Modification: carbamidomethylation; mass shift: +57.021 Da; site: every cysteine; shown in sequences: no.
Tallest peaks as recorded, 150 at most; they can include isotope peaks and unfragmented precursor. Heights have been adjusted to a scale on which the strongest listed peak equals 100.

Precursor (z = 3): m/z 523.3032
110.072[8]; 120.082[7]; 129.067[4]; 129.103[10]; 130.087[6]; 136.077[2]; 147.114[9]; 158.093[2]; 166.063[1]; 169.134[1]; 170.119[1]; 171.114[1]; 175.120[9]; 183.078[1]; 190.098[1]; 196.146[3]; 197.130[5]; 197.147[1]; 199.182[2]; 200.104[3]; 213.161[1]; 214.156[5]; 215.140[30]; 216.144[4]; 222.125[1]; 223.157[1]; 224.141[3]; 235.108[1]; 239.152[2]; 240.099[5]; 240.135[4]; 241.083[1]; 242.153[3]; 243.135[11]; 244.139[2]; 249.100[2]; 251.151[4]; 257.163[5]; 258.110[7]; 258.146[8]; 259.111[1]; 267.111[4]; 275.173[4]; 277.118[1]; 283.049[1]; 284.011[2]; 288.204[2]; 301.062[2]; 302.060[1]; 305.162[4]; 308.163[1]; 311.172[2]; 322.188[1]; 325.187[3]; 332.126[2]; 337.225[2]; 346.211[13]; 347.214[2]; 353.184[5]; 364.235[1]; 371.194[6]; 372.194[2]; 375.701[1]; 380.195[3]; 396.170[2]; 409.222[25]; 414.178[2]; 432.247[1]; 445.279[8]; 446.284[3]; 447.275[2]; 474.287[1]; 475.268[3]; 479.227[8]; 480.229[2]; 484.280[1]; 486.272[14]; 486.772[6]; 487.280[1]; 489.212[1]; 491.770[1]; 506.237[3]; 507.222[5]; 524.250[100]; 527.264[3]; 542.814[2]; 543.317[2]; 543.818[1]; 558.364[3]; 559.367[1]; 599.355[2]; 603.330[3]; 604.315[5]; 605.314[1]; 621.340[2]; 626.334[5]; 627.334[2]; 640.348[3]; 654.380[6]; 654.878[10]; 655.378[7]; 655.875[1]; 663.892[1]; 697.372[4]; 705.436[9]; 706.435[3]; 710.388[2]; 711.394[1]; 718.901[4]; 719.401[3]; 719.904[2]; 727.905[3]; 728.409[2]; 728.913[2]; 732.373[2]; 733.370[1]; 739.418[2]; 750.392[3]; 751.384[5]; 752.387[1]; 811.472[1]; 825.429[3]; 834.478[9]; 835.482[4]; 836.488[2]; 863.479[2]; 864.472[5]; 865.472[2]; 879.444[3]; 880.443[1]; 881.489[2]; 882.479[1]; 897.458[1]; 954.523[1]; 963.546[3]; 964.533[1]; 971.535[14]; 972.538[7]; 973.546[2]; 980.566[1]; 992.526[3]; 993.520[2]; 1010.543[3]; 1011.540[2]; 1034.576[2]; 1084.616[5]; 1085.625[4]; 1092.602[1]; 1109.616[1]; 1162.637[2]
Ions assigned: y1 147.11 | y2 275.17 | y3 346.21 | y4 445.28 | y5 558.36 | y6 705.44 | y7 834.48 | y8 971.54 | y8²⁺ 486.27 | y9 1084.62 | y9²⁺ 542.81 | y10²⁺ 599.36 | y12²⁺ 727.91 | b2 243.14 | b3 371.19 | b4 484.28 | b8 1010.54 | y1-H2O 129.10 | y1-NH3 130.09 | y2-H2O 257.16 | y2-NH3 258.15 | y11-H2O²⁺ 654.38 | y11-NH3²⁺ 654.88 | y12-H2O²⁺ 718.90 | b3-H2O 353.18 | b8-H2O 992.53 | b10-NH3²⁺ 603.33 | a2 215.14 | int(VA) 171.11 | int(AQ) 200.10 | int(LV) 213.16 | int(QI-CO) 214.16 | int(IH-CO) 223.16 | int(EQ-H2O) 240.10 | int(QI) 242.15 | int(HE-H2O) 249.10 | int(IH) 251.15 | int(EQ) 258.11 | int(EF-H2O) 259.11 | int(HE) 267.11 | int(EF) 277.12 | int(IIH) 364.24 | int(IHE) 380.20 | int(HEF-H2O) 396.17 | int(HEF) 414.18 | int(IHEF) 527.26 | imm(H) 110.07 | imm(F) 120.08 | a2 13C 216.14 | b2 13C 244.14 | y3 13C 347.21 | b3 13C 372.19 | y4 13C 446.28 | y8²⁺ 13C 486.77 | y9²⁺ 13C 543.32 | y9²⁺ 13C2 543.82 | y5 13C 559.37 | y11-NH3²⁺ 13C 655.38 | y11-NH3²⁺ 13C2 655.88 | y6 13C 706.44 | y12-H2O²⁺ 13C 719.40 | y12-H2O²⁺ 13C2 719.90 | y12²⁺ 13C 728.41 | y12²⁺ 13C2 728.91 | y7 13C 835.48 | y7 13C2 836.49 | y8 13C 972.54 | y8 13C2 973.55 | b8 13C 1011.54 | y9 13C 1085.63
Possible identities:
1. IEQIIHEFLVAQK | 99%
Mods: none; Formula: C73H118N18O20; Calculated mass: 1566.8770 Da; Error: +6.9 ppm; Matched intensity: 53%

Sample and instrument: The sample was obtained from Homo sapiens. For these spectra the fragmentation method was HCD.